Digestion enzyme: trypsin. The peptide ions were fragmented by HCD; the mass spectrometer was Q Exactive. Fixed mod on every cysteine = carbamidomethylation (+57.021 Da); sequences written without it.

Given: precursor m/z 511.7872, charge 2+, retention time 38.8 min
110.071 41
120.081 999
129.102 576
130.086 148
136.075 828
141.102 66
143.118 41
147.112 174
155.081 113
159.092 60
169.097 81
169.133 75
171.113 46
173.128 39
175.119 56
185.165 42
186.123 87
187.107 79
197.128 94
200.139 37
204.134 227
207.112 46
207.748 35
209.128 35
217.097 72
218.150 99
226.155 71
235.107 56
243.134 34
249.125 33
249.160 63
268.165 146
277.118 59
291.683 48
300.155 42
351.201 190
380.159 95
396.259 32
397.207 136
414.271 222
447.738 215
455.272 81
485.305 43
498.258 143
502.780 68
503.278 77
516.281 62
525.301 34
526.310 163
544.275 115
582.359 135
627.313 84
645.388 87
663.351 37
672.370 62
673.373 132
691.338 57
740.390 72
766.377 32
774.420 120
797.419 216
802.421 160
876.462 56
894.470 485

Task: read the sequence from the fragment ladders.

Neutral precursor mass: 1021.560 Da, from m/z 511.7872 at charge 2+.

From the C-terminus, the y series, with water plus one proton (19.018) as its origin:
y1 147.112: +128.094 = K
y2 204.134: +57.022 = G
y3 351.201: +147.067 = F
y5 627.313: +276.112 = a gap that fits E + F (order open)
y6 740.390: +113.077 = L/I
y7 797.419: +57.029 = G
y8 894.470: +97.051 = P
Delta mass, final y ion to intact peptide (MH+): 128.10 = K

b ions: N-terminus first, starting mass one proton (1.007):
b2 226.155: +225.148 = a gap that fits K + P (order open)
b4 396.259: +170.104 = a gap that fits A + V, or G + L/I (order open)
b5 525.301: +129.042 = E
b6 672.370: +147.069 = F
b8 876.462: +204.092 = a gap that fits F + G (order open)
Beyond the last b ion, up to the whole peptide (MH+, less water): 128.09 = K

KPGLEFFGK matches; calculated mass 1021.560 Da. The mass differences alone cannot distinguish L from I.

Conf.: 99%
Ion assignments:
* 120.081 = imm(F)
* 129.102 = y1-H2O
* 130.086 = y1-NH3
* 143.118 = int. GL-CO
* 147.112 = y1
* 155.081 = int. PG
* 171.113 = int. GL
* 186.123 = y2-H2O
* 187.107 = y2-NH3
* 204.134 = y2
* 209.128 = b2-NH3
* 226.155 = b2
* 243.134 = int. LE
* 268.165 = int. PGL
* 277.118 = int. EF
* 300.155 = int. GLE
* 351.201 = y3
* 396.259 = b4
* 397.207 = int. PGLE
* 447.738 = y8++
* 502.780 = precursor-H2O++
* 503.278 = precursor-NH3++
* 525.301 = b5
* 544.275 = int. PGLEF
* 627.313 = y5
* 672.370 = b6
* 691.338 = int. PGLEFF
* 740.390 = y6
* 797.419 = y7
* 876.462 = b8
* 894.470 = y8